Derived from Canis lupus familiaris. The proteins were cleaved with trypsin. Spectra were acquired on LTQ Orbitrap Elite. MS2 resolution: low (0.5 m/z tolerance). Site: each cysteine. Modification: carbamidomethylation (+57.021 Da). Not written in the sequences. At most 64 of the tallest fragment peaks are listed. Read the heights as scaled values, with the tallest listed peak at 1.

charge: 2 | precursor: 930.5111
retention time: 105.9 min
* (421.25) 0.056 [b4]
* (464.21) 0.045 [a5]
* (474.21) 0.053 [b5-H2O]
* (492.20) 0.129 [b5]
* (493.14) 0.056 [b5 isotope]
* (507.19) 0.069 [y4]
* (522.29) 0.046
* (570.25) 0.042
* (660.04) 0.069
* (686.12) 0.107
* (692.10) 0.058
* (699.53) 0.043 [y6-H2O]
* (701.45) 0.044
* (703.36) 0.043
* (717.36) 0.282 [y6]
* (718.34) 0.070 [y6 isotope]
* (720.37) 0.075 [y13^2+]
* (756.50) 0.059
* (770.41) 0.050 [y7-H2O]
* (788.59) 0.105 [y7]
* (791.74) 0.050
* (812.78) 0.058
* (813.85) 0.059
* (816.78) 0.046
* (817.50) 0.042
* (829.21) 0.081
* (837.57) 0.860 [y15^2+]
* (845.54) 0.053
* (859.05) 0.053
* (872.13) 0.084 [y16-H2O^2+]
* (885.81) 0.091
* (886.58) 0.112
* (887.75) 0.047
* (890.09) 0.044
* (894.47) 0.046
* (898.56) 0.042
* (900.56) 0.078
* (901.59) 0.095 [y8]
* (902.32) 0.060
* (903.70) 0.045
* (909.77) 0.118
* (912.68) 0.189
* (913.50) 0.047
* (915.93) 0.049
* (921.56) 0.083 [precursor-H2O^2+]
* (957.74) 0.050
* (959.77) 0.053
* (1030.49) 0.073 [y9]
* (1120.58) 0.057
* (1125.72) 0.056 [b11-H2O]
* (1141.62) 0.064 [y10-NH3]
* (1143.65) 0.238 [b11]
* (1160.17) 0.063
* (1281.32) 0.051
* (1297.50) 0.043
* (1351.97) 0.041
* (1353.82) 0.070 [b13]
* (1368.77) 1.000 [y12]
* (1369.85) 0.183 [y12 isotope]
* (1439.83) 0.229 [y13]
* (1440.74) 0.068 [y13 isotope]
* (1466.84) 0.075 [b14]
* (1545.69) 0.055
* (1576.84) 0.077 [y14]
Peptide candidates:
* VSPHAPLQELAPIICSK - firm
Modified residues: only the fixed ones
Theoretical neutral mass: 1858.9975 Da
Mass error: +5.4 ppm
Intensity explained: 65%
Backbone bonds with an ion: 10 of 16
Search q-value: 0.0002
Stretches of unproven order: V1-S2, P6-Q8, P12-I13, C15-K17